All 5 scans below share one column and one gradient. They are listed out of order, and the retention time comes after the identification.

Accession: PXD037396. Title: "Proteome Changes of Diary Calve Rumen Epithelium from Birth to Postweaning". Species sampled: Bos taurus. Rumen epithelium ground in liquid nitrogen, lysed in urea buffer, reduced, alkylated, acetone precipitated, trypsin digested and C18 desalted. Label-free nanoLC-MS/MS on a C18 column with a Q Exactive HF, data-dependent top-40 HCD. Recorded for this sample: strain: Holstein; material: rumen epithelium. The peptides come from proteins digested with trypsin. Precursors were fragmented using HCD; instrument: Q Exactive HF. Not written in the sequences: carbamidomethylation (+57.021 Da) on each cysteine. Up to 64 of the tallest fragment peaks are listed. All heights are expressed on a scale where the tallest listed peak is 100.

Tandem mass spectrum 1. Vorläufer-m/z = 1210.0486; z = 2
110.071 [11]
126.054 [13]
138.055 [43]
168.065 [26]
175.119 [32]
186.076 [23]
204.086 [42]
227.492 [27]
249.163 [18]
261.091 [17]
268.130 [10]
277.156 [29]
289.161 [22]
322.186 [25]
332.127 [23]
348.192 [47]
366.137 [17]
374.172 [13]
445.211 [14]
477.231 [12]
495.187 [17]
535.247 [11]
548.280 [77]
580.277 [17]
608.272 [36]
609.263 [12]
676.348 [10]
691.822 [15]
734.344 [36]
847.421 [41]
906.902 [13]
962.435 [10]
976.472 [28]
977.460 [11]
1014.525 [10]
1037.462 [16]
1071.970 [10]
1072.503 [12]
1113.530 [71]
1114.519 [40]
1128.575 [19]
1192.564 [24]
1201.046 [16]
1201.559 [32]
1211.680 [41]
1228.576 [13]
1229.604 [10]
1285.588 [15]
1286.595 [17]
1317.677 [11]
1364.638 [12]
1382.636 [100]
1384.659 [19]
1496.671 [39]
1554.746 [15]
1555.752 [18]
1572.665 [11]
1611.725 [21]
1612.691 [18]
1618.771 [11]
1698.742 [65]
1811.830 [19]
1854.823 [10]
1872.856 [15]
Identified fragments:
y_1	175.12
y_2	322.19
y_4	548.28
y_6	734.34
y_7	847.42
y_8	976.47
y_9	1113.53
y_10	1228.58
y_11	1285.59
y_12	1382.64
y_12^2	691.82
y_13	1496.67
y_14	1611.73
y_15	1698.74
y_16	1811.83
y_19^2	1071.97
b_2	277.16
b_3	348.19
b_5	608.27
b_9	1037.46
b_14	1572.67
y_12-H2O	1364.64
y_17-NH3^2	962.44
a_2	249.16
a_5	580.28
parent-H2O^2	1201.05
internal-ME	261.09
internal-AME	332.13
internal-MEI	374.17
internal-AMEI	445.21
imm. H	110.07
y_11 iso1	1286.60
Sequence: IYAMEISDNPGDHELGEPEFR
Confidence: confident
Retention time: 42.9 min

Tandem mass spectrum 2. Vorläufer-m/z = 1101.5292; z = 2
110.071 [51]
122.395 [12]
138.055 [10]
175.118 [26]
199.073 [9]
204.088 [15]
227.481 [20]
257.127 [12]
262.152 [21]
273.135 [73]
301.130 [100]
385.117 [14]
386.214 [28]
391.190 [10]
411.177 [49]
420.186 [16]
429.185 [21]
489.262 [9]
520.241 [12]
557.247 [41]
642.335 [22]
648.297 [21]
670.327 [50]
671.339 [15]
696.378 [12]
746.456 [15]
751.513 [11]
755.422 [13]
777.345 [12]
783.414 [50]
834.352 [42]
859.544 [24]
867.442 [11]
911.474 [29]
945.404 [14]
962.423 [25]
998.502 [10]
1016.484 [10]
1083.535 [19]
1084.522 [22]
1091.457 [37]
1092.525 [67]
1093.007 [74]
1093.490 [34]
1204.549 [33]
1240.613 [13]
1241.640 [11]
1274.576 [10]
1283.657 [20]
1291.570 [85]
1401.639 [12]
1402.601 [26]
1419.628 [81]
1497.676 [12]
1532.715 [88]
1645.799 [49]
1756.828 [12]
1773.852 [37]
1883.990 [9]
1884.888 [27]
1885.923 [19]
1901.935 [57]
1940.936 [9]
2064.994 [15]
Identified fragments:
y_1	175.12
y_2	262.15
y_3	391.19
y_4	520.24
y_5	648.30
y_6	777.35
y_7	834.35
y_8	962.42
y_9	1091.46
y_10	1204.55
y_11	1291.57
y_12	1419.63
y_13	1532.72
y_14	1645.80
y_15	1773.85
y_16	1901.94
y_17	2064.99
b_2	301.13
b_3	429.19
b_4	557.25
b_5	670.33
b_6	783.41
b_7	911.47
b_8	998.50
b_10	1240.61
b_16	1940.94
y_8-NH3	945.40
y_12-H2O	1401.64
y_12-NH3	1402.60
y_15-NH3	1756.83
y_16-NH3	1884.89
b_3-H2O	411.18
a_2	273.14
a_5	642.34
a_6	755.42
parent-H2O^2	1092.53
parent-NH3^2	1093.01
internal-YQQ	420.19
imm. H	110.07
Sequence: HYQQLLQSLEQGEQEESR
Confidence: confident
Retention time: 40.3 min

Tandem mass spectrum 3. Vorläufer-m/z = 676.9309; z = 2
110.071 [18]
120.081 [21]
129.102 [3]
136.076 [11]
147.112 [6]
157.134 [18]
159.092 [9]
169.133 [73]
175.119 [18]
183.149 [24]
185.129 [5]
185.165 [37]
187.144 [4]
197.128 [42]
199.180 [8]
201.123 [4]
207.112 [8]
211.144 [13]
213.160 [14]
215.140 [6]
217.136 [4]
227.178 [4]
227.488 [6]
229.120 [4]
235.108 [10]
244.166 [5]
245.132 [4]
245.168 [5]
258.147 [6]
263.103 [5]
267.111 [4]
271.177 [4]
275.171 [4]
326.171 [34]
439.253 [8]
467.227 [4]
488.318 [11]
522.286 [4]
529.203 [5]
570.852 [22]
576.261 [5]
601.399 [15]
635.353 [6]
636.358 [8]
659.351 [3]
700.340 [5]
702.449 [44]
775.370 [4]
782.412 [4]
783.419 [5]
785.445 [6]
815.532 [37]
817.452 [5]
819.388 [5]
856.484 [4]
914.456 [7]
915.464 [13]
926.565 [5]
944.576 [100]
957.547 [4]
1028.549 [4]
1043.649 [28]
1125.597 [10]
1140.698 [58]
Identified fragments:
y_1	175.12
y_4	488.32
y_5	601.40
y_6	702.45
y_7	815.53
y_8	944.58
y_9	1043.65
y_10	1140.70
y_10^2	570.85
b_2	213.16
y_2-NH3	271.18
y_8-H2O	926.57
a_2	185.17
internal-VP-CO	169.13
internal-IT-CO	187.14
internal-VP	197.13
internal-IS	201.12
internal-IT	215.14
internal-VE	229.12
internal-PVE	326.17
internal-PVEI	439.25
Sequence: IVPVEITISLLR
Confidence: confident
Retention time: 54.4 min

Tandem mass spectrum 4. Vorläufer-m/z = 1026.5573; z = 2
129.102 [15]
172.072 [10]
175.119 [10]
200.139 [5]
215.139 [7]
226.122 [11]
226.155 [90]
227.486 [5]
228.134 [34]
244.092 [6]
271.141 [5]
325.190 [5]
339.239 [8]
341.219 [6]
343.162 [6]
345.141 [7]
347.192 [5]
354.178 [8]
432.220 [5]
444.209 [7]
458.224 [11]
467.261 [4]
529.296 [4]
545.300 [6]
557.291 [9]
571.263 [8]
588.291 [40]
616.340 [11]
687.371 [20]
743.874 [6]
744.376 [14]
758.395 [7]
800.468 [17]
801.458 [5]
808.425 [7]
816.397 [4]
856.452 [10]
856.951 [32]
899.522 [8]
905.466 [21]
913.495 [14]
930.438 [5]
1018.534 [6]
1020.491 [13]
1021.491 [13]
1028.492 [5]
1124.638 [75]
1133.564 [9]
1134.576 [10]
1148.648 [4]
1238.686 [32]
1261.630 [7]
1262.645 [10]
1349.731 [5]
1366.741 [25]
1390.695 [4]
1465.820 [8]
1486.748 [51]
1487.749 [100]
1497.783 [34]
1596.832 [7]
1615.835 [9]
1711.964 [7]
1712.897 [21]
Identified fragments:
y_1	175.12
y_5	588.29
y_7	758.40
y_8	905.47
y_9	1020.49
y_10	1133.56
y_11	1261.63
y_13	1486.75
y_13^2	743.87
y_15^2	856.45
b_2	228.13
b_3	341.22
y_5-NH3	571.26
y_14-H2O	1596.83
a_2	200.14
internal-LPK	339.24
internal-PQQ	354.18
internal-PQQI	467.26
y_9 iso1	1021.49
y_10 iso1	1134.58
Sequence: LNLPKPQQIDFAVPANMR
Confidence: confident
Likely also present: LTDQVMQNPQVLAALQER, charge 2, m/z 1027.54; its peaks: b_2 215.14, y_3 432.22, b_4 458.22, y_4 545.30, b_5 557.29, y_5 616.34, b_8 930.44, y_10 1124.64, y_11 1238.69, y_12 1366.74, y_13 1497.78
Retention time: 48.6 min

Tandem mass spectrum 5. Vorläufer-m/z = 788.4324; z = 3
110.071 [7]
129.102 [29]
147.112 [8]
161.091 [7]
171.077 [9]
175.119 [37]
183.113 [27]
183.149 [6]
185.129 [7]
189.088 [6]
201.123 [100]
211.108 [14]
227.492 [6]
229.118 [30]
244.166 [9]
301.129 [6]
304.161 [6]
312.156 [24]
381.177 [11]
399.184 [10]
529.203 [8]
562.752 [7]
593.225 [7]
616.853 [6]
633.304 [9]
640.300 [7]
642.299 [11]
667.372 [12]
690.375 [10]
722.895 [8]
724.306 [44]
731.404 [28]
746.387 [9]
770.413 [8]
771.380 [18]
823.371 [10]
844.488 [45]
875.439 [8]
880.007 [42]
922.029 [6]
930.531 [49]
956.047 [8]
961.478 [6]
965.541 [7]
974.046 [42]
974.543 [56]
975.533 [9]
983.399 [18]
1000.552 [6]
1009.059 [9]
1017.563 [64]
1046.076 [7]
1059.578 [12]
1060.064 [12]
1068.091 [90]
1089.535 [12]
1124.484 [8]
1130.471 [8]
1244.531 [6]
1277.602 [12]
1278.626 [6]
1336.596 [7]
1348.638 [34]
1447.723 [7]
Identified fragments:
y_1	175.12
y_8	1017.56
y_10^2	616.85
y_11^2	667.37
y_12^2	731.40
y_14^2	844.49
y_15^2	880.01
y_16^2	930.53
y_17^2	974.05
y_19^2	1068.09
b_2	229.12
y_12-NH3^2	722.90
y_17-NH3^2	965.54
y_19-NH3^2	1059.58
b_2-H2O	211.11
b_3-H2O	312.16
b_4-H2O	399.18
b_8-H2O	771.38
a_2	201.12
internal-TS-CO	161.09
internal-TS-H2O	171.08
internal-AL	185.13
internal-TS	189.09
y_17^2 iso1	974.54
Sequence: EVTSSTALIQTSKTEITELRR
Confidence: confident
Retention time: 33.2 min